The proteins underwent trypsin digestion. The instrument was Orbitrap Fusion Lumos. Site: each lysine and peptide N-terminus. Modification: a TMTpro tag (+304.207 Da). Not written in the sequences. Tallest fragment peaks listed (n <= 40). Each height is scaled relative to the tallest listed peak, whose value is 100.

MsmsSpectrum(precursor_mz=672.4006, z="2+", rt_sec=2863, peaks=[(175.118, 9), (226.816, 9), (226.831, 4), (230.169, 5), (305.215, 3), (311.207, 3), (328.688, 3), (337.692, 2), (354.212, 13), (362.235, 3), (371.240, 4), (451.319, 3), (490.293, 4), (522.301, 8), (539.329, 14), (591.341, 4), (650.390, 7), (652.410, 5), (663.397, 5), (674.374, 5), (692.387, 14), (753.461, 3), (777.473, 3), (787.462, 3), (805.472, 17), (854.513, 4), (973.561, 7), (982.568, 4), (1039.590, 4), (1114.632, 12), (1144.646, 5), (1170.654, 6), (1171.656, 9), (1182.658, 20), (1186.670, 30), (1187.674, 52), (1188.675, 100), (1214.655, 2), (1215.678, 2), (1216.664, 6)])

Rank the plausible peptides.
GQTTIPAPVR [high]

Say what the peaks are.
175.12 y1 | 371.24 y3 | 539.33 y5 | 652.41 y6 | 753.46 y7 | 854.51 y8 | 982.57 y9 | 362.24 b1 | 490.29 b2 | 591.34 b3 | 692.39 b4 | 805.47 b5 | 973.56 b7 | 354.21 y3-NH3 | 522.30 y5-NH3 | 674.37 b4-H2O | 787.46 b5-H2O | 777.47 a5 | 663.40 parent-H2O++ | 305.22 whole tag

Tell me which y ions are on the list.
y1, y3, y5, y6, y7, y8 and y9.

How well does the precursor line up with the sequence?
The deviation from the calculated m/z of 672.4019 is -2.0 ppm.

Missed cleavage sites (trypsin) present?
Count: 0.

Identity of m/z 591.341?
The ion observed at m/z 591.341 is b3. It represents the first 3 residues (GQT), charge 1+.